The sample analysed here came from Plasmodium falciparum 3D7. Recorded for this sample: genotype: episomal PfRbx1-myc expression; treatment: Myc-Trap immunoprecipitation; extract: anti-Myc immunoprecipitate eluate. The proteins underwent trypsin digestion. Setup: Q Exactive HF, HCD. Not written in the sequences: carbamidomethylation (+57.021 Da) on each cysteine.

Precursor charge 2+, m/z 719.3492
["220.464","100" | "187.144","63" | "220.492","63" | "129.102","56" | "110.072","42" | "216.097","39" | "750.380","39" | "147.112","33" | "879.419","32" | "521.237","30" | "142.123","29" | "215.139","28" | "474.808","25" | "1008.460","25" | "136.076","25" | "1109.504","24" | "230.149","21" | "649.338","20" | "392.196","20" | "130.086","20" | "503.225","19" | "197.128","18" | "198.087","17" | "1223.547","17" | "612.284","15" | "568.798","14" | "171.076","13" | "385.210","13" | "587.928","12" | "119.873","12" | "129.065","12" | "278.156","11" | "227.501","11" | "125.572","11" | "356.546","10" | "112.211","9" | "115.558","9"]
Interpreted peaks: y1 (147.112); y2 (278.156); y3 (392.196); y4 (521.237); y5 (649.338); y6 (750.380); y7 (879.419); y8 (1008.460); y9 (1109.504); y10 (1223.547); y10^2+ (612.284); b2 (215.139); y1-H2O (129.102); y1-NH3 (130.086); y4-H2O (503.225); b2-H2O (197.128); a2 (187.144); int TN-H2O (198.087); int TN (216.097); int TK (230.149)
Candidate: ITNTEETKENMK
Chance of being right: 0.99
Precursor mass error: +1.5 ppm | Bonds covered: 10 of 11 | Taxon: Plasmodium falciparum | Measured neutral mass: 1436.684 Da | Order not shown by the fragments: I1-T2